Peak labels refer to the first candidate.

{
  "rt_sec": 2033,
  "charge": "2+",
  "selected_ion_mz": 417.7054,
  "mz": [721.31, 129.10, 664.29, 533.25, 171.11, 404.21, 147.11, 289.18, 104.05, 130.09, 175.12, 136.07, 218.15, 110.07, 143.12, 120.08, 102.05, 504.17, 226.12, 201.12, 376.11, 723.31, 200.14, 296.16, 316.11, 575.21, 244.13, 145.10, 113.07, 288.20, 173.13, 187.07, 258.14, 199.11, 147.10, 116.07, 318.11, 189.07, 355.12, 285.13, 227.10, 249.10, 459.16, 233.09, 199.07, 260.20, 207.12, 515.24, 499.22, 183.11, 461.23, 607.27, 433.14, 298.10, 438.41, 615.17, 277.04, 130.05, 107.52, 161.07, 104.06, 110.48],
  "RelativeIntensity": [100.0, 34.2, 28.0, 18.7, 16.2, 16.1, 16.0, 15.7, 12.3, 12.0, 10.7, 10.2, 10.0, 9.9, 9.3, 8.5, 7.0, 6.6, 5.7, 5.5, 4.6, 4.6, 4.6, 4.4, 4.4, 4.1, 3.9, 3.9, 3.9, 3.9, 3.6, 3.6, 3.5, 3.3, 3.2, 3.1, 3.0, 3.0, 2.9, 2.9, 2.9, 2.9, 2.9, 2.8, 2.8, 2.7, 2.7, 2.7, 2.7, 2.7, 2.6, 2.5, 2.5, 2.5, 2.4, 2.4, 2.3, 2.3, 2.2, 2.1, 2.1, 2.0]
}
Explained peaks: {"y1 +K": 147.11, "y2 +A": 218.15, "y3 +A": 289.18, "y4 +D": 404.21, "y5 +E": 533.25, "y6 +M": 664.29, "y7 +G": 721.31, "b2 +LG": 171.11, "y1-H2O": 129.10, "y1-NH3": 130.09, "y2-H2O": 200.14, "y2-NH3": 201.12, "y5-H2O": 515.24, "a2": 143.12, "internal GM-CO": 161.07, "internal DA": 187.07, "internal GM": 189.07, "internal EDA-H2O": 298.10, "internal EDA": 316.11, "internal GME": 318.11, "internal MED": 376.11, "internal GMED": 433.14, "imm(E)": 102.05, "imm(M)": 104.05}
Sequence: LGMEDAAK - 99%
Modifications: none
Chemical formula: C34H59N9O13S
Organism: Blautia producta
Order not shown by the fragments: none

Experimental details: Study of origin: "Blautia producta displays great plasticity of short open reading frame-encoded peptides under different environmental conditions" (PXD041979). The specimen is from Blautia producta ATCC 27340 = DSM 2950. The sample: strain: DSM 2950; genome: CP039126; material: cells; time: exponential phase; medium: YCFA; extract: low-molecular-weight fraction, basic depletion (ACN/TEAB). Protease for the digest: trypsin. Peptide fragmentation: HCD.